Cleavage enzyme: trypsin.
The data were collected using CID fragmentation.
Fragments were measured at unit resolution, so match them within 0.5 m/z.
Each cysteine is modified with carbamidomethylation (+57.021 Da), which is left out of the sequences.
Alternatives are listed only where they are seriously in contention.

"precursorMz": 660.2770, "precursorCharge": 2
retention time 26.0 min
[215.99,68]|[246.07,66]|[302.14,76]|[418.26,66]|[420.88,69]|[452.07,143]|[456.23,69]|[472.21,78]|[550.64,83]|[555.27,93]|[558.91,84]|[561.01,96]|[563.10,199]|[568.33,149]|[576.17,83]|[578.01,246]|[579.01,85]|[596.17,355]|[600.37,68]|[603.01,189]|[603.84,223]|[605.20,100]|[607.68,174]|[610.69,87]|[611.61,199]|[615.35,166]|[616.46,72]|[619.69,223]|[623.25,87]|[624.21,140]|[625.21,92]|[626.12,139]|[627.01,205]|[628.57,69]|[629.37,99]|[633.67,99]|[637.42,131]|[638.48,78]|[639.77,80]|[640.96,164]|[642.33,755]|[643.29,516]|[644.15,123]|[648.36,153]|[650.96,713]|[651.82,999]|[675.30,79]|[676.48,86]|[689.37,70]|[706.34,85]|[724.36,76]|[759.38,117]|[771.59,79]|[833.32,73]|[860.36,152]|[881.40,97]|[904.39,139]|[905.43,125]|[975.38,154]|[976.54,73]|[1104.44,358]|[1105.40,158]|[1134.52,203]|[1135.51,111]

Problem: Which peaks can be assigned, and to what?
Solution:
215.99 b2
452.07 y4
596.17 y6
650.96 parent-H2O^2
724.36 b6
759.38 y7
860.36 y8
975.38 y9
976.54 y9 isotope
1104.44 y10
1105.40 y10 isotope

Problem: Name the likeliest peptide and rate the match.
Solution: SQEDTYGSGYGR, 99%

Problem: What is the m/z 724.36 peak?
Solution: The identity of the m/z 724.36 peak is b6: the first 6 residues (SQEDTY), charge 1+.

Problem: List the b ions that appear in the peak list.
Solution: b2 and b6.